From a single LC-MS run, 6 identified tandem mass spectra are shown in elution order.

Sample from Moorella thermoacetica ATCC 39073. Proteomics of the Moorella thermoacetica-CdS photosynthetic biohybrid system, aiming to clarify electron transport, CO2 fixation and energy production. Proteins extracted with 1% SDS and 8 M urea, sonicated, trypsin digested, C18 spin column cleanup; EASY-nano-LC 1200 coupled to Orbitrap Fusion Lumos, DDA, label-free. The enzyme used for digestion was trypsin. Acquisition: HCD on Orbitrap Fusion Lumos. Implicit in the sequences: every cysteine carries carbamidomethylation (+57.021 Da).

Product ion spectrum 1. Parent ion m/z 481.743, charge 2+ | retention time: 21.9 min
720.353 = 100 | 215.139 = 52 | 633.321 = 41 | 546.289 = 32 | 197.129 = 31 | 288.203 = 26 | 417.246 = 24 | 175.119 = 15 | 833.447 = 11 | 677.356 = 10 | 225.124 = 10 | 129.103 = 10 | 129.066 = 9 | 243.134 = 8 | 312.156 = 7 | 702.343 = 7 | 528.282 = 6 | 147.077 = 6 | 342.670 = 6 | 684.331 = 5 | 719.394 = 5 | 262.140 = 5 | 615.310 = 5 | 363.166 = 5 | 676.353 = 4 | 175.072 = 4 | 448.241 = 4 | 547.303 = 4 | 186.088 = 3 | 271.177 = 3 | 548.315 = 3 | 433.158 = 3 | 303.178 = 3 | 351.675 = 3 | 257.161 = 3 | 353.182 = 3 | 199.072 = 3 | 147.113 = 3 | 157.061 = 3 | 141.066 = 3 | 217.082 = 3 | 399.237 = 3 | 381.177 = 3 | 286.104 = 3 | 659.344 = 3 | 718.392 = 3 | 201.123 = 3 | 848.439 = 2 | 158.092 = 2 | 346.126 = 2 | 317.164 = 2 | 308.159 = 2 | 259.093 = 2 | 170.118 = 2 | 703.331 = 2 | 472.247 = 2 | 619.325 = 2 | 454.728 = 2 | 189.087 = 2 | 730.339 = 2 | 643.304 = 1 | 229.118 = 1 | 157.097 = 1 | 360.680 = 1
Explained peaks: internal-SS-CO (147.077), internal-SS-H2O (157.061), y1-NH3 (158.092), internal-SS (175.072), y1 (175.119), internal-SE-CO (189.087), internal-SE-H2O (199.072), internal-LS (201.123), a2 (215.139), internal-SE (217.082), b2-H2O (225.124), b2 (243.134), internal-EE (259.093), y2-NH3 (271.177), y2 (288.203), y5-H2O++ (308.159), b3-H2O (312.156), y5++ (317.164), internal-SEE (346.126), y6-H2O++ (351.675), y6++ (360.680), y3-H2O (399.237), y3 (417.246), internal-SSEE (433.158), y4-H2O (528.282), y4 (546.289), y5-H2O (615.310), y5 (633.321), y6-H2O (702.343), y6-NH3 (703.331), y6 (720.353)
Matches: {"ELSSEEIR": 0.99}
Calculated monoisotopic mass: 961.4716 Da
Matched intensity: 71%
Backbone bonds with an ion: 6 of 7
Order not shown by the fragments: E1-L2

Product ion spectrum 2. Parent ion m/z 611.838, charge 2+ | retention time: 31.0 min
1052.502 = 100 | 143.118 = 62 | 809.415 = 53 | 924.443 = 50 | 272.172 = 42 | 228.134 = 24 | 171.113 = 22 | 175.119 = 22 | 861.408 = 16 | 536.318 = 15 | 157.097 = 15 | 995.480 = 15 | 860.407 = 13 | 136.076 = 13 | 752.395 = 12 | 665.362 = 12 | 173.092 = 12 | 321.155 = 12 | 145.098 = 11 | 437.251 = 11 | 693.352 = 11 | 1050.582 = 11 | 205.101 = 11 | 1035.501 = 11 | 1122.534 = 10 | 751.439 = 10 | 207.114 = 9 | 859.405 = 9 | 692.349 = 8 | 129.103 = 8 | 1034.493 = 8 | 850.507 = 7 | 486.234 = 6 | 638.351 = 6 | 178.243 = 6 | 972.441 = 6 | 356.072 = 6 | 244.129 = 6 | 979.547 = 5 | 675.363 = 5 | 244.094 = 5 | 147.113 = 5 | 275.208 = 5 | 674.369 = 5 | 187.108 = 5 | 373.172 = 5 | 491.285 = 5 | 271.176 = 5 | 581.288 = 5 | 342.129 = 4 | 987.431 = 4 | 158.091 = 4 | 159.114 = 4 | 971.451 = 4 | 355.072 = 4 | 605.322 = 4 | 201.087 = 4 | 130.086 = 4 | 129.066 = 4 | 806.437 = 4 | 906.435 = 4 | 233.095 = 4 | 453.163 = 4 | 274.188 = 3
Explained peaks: y1-H2O (129.103), y1-NH3 (130.086), a2 (145.098), y1 (147.113), b2 (173.092), b3 (244.129), y2 (275.208), b4 (373.172), y4 (491.285), y5 (638.351), y6 (751.439), y7 (850.507), y8 (979.547), y9 (1050.582)
Matches: {"TAAEVLFTDKK": 0.90}
Calculated monoisotopic mass: 1221.6605 Da
Matched intensity: 13%
Backbone bonds with an ion: 8 of 10
Organism: Moorella thermoacetica
Order not shown by the fragments: T1-A2, T8-D9

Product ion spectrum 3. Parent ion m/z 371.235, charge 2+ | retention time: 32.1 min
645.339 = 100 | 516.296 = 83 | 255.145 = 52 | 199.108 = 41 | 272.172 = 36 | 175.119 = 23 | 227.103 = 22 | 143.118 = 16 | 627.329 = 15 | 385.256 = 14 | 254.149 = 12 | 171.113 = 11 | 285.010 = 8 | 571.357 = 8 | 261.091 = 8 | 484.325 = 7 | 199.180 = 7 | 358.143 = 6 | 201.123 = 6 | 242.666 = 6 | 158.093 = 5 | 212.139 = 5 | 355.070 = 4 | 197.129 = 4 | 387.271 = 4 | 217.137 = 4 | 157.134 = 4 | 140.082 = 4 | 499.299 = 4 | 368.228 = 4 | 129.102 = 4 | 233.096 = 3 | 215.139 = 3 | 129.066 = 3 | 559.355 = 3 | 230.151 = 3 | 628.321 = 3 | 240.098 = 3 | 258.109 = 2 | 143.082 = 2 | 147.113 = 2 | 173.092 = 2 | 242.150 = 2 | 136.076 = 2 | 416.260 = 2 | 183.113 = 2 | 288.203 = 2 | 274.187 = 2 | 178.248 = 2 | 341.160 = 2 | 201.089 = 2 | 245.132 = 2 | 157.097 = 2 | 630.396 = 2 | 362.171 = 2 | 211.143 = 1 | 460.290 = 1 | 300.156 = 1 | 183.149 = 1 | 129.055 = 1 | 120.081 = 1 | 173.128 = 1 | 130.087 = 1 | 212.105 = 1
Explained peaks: a2 (143.118), y1-NH3 (158.093), b2 (171.113), y1 (175.119), a3 (230.151), y4++ (242.666), y2 (274.187), y3 (387.271), y4 (484.325), y5 (571.357)
Matches: {"GLSPLVR": 0.90}
Calculated monoisotopic mass: 740.4545 Da
Matched intensity: 14%
Backbone bonds with an ion: 5 of 6
Order not shown by the fragments: G1-L2

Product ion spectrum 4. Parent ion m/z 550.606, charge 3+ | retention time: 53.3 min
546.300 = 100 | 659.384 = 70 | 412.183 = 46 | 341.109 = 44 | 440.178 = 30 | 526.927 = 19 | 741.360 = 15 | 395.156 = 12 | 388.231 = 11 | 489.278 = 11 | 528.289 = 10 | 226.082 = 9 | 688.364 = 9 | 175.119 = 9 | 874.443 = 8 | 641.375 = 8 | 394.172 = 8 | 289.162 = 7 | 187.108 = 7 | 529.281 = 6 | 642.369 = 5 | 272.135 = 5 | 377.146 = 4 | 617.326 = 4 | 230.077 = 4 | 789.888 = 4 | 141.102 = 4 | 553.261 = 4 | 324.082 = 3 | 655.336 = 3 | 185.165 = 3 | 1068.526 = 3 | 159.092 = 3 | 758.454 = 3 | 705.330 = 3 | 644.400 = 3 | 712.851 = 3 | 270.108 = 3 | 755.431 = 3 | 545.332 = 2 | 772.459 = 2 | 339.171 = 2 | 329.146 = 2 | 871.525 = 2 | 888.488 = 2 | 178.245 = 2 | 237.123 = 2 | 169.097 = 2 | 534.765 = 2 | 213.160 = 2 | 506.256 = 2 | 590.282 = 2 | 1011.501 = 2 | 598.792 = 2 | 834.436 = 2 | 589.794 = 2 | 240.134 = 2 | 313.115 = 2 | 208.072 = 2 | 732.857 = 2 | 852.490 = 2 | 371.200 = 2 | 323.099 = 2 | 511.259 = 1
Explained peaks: a2 (141.102), imm W (159.092), b2 (169.097), y1 (175.119), y8++ (506.256), y14+++ (526.927), y9++ (534.765), y10-H2O++ (589.794), y10-NH3++ (590.282), y10++ (598.792), y5 (617.326), y11++ (655.336), y6 (688.364), y12++ (712.851), y13++ (741.360), y14++ (789.888), y7 (874.443), y8 (1011.501), y9 (1068.526)
Matches: {"APGDIQGHWAEEAIR": 0.90}
Calculated monoisotopic mass: 1648.7958 Da
Matched intensity: 18%
Backbone bonds with an ion: 11 of 14
Order not shown by the fragments: E11-I14
Further peaks fit a co-eluting peptide: NDVQVGDILK, 2+, precursor 550.80. Ions: b2 (230.077), b3 (329.146), y5 (545.332), y6 (644.400), y7 (772.459), y8 (871.525)

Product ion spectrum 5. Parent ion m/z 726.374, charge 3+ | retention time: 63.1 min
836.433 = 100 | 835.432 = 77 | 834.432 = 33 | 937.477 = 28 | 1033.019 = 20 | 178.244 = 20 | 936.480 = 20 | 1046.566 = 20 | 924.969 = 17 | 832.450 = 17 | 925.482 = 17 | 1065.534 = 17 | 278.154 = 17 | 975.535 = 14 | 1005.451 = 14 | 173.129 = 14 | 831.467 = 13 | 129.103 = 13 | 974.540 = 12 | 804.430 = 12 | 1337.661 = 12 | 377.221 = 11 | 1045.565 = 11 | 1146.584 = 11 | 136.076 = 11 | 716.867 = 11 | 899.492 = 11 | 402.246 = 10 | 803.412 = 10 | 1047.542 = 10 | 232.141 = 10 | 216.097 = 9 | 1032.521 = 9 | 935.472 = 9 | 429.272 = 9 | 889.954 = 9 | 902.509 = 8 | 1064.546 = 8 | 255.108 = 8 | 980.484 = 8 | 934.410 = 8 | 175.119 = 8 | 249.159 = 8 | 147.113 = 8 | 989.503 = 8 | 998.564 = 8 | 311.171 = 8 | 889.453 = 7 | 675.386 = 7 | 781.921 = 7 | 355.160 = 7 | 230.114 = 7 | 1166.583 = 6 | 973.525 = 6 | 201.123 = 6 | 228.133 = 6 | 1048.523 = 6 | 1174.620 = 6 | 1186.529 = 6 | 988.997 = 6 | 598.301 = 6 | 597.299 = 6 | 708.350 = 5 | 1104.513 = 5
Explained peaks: y1-H2O (129.103), y1 (147.113), a2 (173.129), b2 (201.123), y2 (278.154), b3-H2O (311.171), y3 (377.221), y6 (675.386), y8 (831.467), y17++ (889.453), y17++ M+1 (889.954), y9 (902.509), y18++ (924.969), y19-NH3++ (980.484), y19++ (988.997), y19++ M+1 (989.503), y20++ (1032.521), y20++ M+1 (1033.019)
Matches: {"LSQADTSSLKDEAGVNALVMK": 0.99}
Calculated monoisotopic mass: 2176.1045 Da
Matched intensity: 22%
Backbone bonds with an ion: 10 of 20
Order not shown by the fragments: D5-E12, G14-V15, N16-L18

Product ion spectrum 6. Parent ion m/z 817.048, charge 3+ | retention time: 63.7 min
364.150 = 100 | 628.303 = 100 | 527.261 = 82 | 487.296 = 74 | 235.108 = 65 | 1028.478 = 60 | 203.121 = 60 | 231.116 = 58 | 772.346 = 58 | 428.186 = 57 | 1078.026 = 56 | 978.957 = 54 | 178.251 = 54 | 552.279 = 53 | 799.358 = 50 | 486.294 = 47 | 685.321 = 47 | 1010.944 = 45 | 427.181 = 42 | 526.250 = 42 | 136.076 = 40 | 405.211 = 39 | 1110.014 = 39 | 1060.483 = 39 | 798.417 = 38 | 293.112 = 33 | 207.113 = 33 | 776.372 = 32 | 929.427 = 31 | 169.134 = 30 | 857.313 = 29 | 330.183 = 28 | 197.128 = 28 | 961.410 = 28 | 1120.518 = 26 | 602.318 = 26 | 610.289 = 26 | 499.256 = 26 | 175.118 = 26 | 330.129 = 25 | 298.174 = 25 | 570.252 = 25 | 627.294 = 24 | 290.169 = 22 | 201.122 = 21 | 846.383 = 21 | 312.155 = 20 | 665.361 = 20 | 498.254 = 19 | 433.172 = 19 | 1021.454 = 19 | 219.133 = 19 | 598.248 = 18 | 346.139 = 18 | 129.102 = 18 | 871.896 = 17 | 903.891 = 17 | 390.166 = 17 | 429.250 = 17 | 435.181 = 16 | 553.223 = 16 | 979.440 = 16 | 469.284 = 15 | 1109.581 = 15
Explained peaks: y1 (175.118), a2 (203.121), b2 (231.116), b3 (330.183), b4 (429.250), y15++ (846.383), y16-CH4SO++ (871.896), y16++ (903.891), y17++ (961.410), y18++ (1010.944), y19-CH4SO++ (1028.478), y19++ (1060.483), y20++ (1110.014)
Matches: {"MVVVVDDEDRENEGDLVM(+15.99)AAAR": 0.90}
Calculated monoisotopic mass: 2448.1261 Da
Matched intensity: 20%
Backbone bonds with an ion: 7 of 21
Order not shown by the fragments: M1-V2, E8-A21